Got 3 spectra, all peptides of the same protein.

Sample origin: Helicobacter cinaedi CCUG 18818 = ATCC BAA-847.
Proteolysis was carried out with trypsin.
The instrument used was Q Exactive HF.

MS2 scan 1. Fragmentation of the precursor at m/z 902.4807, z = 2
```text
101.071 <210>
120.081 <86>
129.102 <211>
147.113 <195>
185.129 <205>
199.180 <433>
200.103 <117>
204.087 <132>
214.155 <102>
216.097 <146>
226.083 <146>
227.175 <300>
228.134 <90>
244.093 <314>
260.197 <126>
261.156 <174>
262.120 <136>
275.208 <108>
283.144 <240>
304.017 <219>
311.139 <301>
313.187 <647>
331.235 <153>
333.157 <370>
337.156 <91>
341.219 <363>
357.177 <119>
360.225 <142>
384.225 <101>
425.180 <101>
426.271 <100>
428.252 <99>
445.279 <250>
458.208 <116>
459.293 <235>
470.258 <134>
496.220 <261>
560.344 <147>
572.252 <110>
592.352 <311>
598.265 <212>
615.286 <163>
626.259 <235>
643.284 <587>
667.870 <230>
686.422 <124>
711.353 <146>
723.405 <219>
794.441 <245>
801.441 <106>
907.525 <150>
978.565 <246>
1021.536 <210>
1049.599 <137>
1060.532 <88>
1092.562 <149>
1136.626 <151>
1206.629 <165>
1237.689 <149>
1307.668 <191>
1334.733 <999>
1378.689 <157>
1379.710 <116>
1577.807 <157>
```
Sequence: LAQIATNAGYDAGVVVNK, confident
Ions assigned: y(1) at 147.113 | y(2) at 261.156 | y(3) at 360.225 | y(4) at 459.293 | y(7) at 686.422 | y(8) at 801.441 | y(10) at 1021.536 | y(11) at 1092.562 | y(12) at 1206.629 | y(13) at 1307.668 | y(14) at 1378.689 | b(2) at 185.129 | b(3) at 313.187 | b(4) at 426.271 | y(1)-H2O at 129.102 | int. AGV at 228.134 | int. DAG at 244.093 | int. AQIA at 384.225 | imm(Q) at 101.071

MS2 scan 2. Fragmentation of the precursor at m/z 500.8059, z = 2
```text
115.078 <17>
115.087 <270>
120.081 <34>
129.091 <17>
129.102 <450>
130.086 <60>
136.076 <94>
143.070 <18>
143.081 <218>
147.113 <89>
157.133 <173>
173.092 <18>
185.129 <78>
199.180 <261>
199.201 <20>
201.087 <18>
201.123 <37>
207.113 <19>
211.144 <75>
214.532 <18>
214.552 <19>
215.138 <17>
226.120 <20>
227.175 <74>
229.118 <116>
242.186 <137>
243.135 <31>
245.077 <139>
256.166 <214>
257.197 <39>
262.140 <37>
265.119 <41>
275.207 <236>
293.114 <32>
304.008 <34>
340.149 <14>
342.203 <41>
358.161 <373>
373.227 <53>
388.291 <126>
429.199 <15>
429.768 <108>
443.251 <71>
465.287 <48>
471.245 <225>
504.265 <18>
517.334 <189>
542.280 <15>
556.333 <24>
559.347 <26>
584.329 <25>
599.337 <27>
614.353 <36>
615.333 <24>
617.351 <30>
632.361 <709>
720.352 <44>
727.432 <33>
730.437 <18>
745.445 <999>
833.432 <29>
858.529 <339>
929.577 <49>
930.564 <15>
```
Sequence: AAIIDELKK, confident
Ions assigned: y(1) at 147.113 | y(2) at 275.207 | y(3) at 388.291 | y(4) at 517.334 | y(5) at 632.361 | y(6) at 745.445 | y(6)++ at 373.227 | y(7) at 858.529 | y(7)++ at 429.768 | y(8)++ at 465.287 | b(2) at 143.081 | b(3) at 256.166 | y(1)-H2O at 129.102 | y(1)-NH3 at 130.086 | y(2)-H2O at 257.197 | y(5)-H2O at 614.353 | y(5)-NH3 at 615.333 | y(6)-H2O at 727.432 | a(2) at 115.087 | int. AI-CO at 157.133 | int. AI at 185.129 | int. II-CO at 199.180 | int. ID-CO at 201.123 | int. EL-CO at 215.138 | int. II at 227.175 | int. ID at 229.118 | int. LK at 242.186 | int. EL at 243.135 | int. DE at 245.077 | int. IDE-H2O at 340.149 | int. IID at 342.203 | int. IDE at 358.161 | int. IIDE at 471.245

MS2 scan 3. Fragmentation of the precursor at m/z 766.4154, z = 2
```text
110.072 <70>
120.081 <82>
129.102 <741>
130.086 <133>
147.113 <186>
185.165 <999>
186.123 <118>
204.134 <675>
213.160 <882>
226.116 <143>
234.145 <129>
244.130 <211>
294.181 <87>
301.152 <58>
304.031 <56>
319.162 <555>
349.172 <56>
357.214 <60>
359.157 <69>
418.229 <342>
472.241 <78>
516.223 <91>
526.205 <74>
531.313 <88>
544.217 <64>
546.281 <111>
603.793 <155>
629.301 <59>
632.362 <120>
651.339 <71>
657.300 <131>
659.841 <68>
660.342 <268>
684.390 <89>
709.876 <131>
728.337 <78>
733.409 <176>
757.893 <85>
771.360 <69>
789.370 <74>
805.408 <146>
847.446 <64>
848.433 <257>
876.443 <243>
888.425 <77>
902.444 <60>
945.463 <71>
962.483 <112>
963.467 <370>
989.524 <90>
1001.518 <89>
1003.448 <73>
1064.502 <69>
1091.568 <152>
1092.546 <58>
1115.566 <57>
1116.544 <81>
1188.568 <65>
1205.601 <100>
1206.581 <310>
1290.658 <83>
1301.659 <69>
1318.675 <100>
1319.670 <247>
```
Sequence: IVIDKDN[+0.9840]TTIVDGK, confident
Ions assigned: y(1) at 147.113 | y(2) at 204.134 | y(3) at 319.162 | y(4) at 418.229 | y(5) at 531.313 | y(6) at 632.362 | y(7) at 733.409 | y(8) at 848.433 | y(9) at 963.467 | y(10) at 1091.568 | y(10)++ at 546.281 | y(11) at 1206.581 | y(11)++ at 603.793 | y(12) at 1319.670 | y(12)++ at 660.342 | y(13)++ at 709.876 | b(2) at 213.160 | b(6) at 684.390 | b(9) at 1001.518 | y(1)-H2O at 129.102 | y(1)-NH3 at 130.086 | y(2)-H2O at 186.123 | y(3)-H2O at 301.152 | y(9)-H2O at 945.463 | y(11)-H2O at 1188.568 | y(12)-H2O at 1301.659 | y(12)-H2O++ at 651.339 | a(2) at 185.165 | p-NH3++ at 757.893 | int. DK at 244.130 | int. IDK at 357.214 | int. DKD at 359.157 | int. IDKD at 472.241

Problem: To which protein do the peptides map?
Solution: Chaperonin GroEL (groEL, A0AAI8QI73).

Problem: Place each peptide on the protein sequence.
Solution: AAIIDELKK (124-132), IVIDKDNTTIVDGK (322-335), LAQIATNAGYDAGVVVNK (448-465).

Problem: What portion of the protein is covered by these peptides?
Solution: Sequence coverage: 41/547 residues, 7%.